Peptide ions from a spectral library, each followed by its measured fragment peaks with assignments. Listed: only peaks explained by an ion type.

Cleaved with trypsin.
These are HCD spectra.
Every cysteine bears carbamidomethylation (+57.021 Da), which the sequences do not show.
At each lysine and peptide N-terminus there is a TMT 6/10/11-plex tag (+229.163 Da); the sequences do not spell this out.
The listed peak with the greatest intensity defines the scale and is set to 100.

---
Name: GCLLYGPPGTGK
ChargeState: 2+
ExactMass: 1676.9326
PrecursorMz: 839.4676
peakList:
  136.075: 3.29  # imm Y
  155.080: 5.02  # GP internal
  230.169: 77.20  # tag ion
  287.190: 10.89  # b_1
  376.273: 21.65  # y_1
  419.225: 22.47  # a_2
  433.295: 24.13  # y_2
  447.220: 55.83  # b_2
  532.308: 45.04  # a_3
  534.342: 9.67  # y_3
  560.303: 77.81  # b_3
  591.362: 13.41  # y_4
  645.391: 32.57  # a_4
  673.386: 100.00  # b_4
  687.369: 5.92  # y_11-H2O^2+
  688.414: 47.76  # y_5
  767.457: 7.82  # y_6-H2O
  785.466: 82.14  # y_6
  808.453: 21.83  # a_5
  824.476: 6.91  # y_7-H2O
  830.465: 3.79  # precursor-H2O^2+
  836.448: 46.41  # b_5
  842.487: 77.56  # y_7
  865.473: 3.59  # a_6
  893.469: 59.39  # b_6
  987.540: 3.37  # y_8-H2O
  990.519: 4.40  # b_7
  1005.549: 34.53  # y_8
  1118.630: 10.60  # y_9
  1231.712: 4.53  # y_10
  1245.638: 3.26  # b_10
  1302.666: 2.90  # b_11
Confidence in the match: 99%

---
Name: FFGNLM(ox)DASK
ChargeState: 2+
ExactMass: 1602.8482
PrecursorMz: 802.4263
peakList:
  120.080: 12.01  # imm F
  230.169: 100.00  # tag ion
  349.242: 16.21  # a_1
  376.273: 16.04  # y_1
  377.236: 22.61  # b_1
  445.294: 2.02  # y_2-H2O
  463.305: 8.24  # y_2
  496.309: 5.91  # a_2
  524.304: 6.85  # b_2
  534.341: 17.55  # y_3
  581.324: 3.66  # b_3
  649.367: 6.98  # y_4
  793.420: 2.63  # precursor-H2O^2+
  1052.498: 7.90  # b_7-H2O
  1062.538: 2.70  # y_8-H2O
  1070.511: 5.06  # b_7
  1080.546: 1.72  # y_8
Confidence in the match: 99%

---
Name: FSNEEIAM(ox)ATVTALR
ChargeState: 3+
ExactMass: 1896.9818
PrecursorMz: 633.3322
peakList:
  120.080: 36.25  # imm F
  158.091: 4.88  # y_1-NH3
  175.118: 19.76  # y_1
  230.169: 71.10  # tag ion
  271.175: 5.65  # y_2-NH3
  377.236: 9.86  # b_1
  443.258: 5.76  # y_4-NH3
  464.268: 6.56  # b_2
  559.352: 13.45  # y_5
  578.309: 17.90  # b_3
  660.397: 20.62  # y_6
  679.355: 17.78  # a_4
  707.350: 41.66  # b_4
  713.425: 5.42  # y_7-H2O
  731.434: 32.72  # y_7
  808.395: 13.98  # a_5
  814.470: 20.86  # y_8-CH4SO
  836.391: 100.00  # b_5
  878.473: 5.32  # y_8
  885.507: 23.82  # y_9-CH4SO
  949.473: 14.82  # b_6
  998.594: 5.67  # y_10-CH4SO
  1020.511: 7.57  # b_7
Confidence in the match: 99%